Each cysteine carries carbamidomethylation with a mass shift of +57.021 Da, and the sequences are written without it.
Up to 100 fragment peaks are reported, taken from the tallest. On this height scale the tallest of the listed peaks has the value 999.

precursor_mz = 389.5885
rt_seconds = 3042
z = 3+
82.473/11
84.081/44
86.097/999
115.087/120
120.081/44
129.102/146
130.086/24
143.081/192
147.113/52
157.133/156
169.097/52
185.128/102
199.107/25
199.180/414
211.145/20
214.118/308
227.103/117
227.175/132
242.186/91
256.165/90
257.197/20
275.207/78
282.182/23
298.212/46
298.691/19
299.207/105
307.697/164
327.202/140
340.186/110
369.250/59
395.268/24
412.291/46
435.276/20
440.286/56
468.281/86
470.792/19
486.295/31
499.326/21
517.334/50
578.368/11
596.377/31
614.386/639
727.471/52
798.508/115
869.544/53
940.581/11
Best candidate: LLAAAIPELKK
Match confidence: 0.99
Mods: none | Calculated mass: 1165.7434 Da | Error: +0.2 ppm | Explained intensity: 95% | Bonds covered: 8 of 10 | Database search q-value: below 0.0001 | Source protein: Malate dehydrogenase (A0A7M7Q803) | Protein positions: 318-328 | Protein's organism: Nasonia vitripennis | Neutral mass: 1165.744 Da
Labelled peaks: 84.081 immonium K-NH3; 86.097 immonium L/I; 115.087 int(AA-CO); 129.102 y1-H2O; 130.086 y1-NH3; 143.081 int(AA); 147.113 y1; 157.133 int(LA-CO); 185.128 int(LA); 199.107 int(PE-CO); 199.180 a2; 211.145 int(IP); 214.118 int(AAA); 227.103 int(PE); 227.175 b2; 242.186 int(LK); 256.165 int(LAA); 257.197 y2-H2O; 275.207 y2; 282.182 int(AIP); 298.212 b3; 298.691 y5-H2O^2; 307.697 y5^2; 327.202 int(LAAA); 340.186 int(IPE); 369.250 b4; 412.291 a5; 435.276 y8^2; 440.286 b5; 468.281 int(PELK); 470.792 y9^2; 499.326 y4-H2O; 517.334 y4; 596.377 y5-H2O; 614.386 y5; 727.471 y6; 798.508 y7; 869.544 y8; 940.581 y9

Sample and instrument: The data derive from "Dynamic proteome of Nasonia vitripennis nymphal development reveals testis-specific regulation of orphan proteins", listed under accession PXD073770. The specimen is from Nasonia vitripennis. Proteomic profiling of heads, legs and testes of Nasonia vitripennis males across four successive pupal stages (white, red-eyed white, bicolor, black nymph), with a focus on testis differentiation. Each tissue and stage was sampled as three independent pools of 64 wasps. Proteolytic enzyme: trypsin. What were the spectra measured on? Q Exactive HF.